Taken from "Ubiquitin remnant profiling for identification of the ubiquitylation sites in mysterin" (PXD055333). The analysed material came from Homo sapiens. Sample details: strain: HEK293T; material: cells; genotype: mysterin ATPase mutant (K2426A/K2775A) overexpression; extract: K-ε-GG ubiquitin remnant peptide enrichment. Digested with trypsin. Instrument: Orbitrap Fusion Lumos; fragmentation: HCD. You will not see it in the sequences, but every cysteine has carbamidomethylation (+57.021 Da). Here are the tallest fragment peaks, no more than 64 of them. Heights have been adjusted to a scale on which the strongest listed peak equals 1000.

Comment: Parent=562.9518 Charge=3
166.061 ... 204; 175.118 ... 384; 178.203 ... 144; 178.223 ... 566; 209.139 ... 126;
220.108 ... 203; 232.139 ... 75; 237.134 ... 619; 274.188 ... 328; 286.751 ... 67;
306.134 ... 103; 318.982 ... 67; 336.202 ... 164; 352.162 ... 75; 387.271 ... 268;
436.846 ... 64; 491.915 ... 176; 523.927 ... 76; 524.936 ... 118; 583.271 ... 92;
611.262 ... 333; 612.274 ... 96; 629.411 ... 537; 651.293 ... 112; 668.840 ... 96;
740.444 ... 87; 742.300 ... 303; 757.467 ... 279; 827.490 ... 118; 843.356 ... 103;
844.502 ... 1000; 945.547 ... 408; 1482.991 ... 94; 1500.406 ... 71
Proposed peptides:
1. VHVDCMTSQK(gg)LVR (0.99)
PTMs: a diglycine remnant of ubiquitin on K10
Theoretical neutral mass: 1685.8341 Da
Precursor mass error: -0.3 ppm
Matched intensity: 68%
Bond coverage: 10 of 12
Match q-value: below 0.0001
Source protein: Multifunctional protein CAD (CAD, P27708)
Species: Homo sapiens
Neutral mass: 1685.834 Da
Residues whose order the peaks leave open: V1-H2, D4-C5
Fragment matches: 175.118 is y1+, 209.139 is a2+, 237.134 is b2+, 274.188 is y2+, 306.134 is b5++, 336.202 is b3+, 352.162 is internal HVD, 387.271 is y3+, 611.262 is b5+, 629.411 is y4+, 740.444 is y5-NH3+, 742.300 is b6+, 757.467 is y5+, 843.356 is b7+, 844.502 is y6+, 945.547 is y7+